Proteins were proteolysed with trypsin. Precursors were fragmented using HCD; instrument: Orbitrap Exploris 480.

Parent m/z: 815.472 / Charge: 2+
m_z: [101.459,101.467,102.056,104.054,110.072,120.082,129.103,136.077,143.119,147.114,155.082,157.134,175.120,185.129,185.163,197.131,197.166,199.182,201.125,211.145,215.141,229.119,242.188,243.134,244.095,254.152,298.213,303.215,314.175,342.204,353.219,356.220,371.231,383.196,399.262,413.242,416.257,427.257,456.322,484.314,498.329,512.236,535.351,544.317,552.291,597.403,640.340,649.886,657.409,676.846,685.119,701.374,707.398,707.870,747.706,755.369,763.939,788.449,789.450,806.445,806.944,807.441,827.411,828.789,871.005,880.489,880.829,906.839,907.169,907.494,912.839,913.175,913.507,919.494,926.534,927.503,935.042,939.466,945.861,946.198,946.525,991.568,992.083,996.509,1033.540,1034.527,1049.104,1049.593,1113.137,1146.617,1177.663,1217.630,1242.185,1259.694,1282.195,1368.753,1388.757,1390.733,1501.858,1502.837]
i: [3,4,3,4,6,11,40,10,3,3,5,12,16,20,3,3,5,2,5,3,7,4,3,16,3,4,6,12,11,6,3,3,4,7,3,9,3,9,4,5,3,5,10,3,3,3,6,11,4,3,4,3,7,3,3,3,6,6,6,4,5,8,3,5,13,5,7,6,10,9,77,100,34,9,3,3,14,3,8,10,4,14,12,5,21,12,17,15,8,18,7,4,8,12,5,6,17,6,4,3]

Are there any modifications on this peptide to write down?
No, nothing to report.

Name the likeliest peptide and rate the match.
{"KIEILNMMLQGALR": "confident"}

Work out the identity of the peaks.
175.120 [y1 +R], 416.257 [y4 +GAL], 544.317 [y5 +Q], 657.409 [y6 +L], 788.449 [y7 +M], 919.494 [y8 +M], 1033.540 [y9 +N], 1146.617 [y10 +L], 1259.694 [y11 +I], 1388.757 [y12 +E], 1501.858 [y13 +I], 242.188 [b2 +KI], 371.231 [b3 +E], 484.314 [b4 +I], 597.403 [b5 +L], 353.219 [b3-H2O], 456.322 [a4], 806.445 [precursor-H2O^2], 806.944 [precursor-NH3^2], 102.056 [immonium E], 104.054 [immonium M], 789.450 [y7 isotope], 807.441 [precursor-NH3^2 isotope]

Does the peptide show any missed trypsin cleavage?
The missed-cleavage count is 1, with no cut after K1.

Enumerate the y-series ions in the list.
y1, y4, y5, y6, y7, y8, y9, y10, y11, y12 and y13.

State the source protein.
ATP phosphoribosyltransferase (hisG, A0A4P6HH31, Solidesulfovibrio carbinolicus), residues 205 to 218.

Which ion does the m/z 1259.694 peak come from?
The peak at m/z 1259.694 comes from y11, that is, the last 11 residues (ILNMMLQGALR), charge 1+.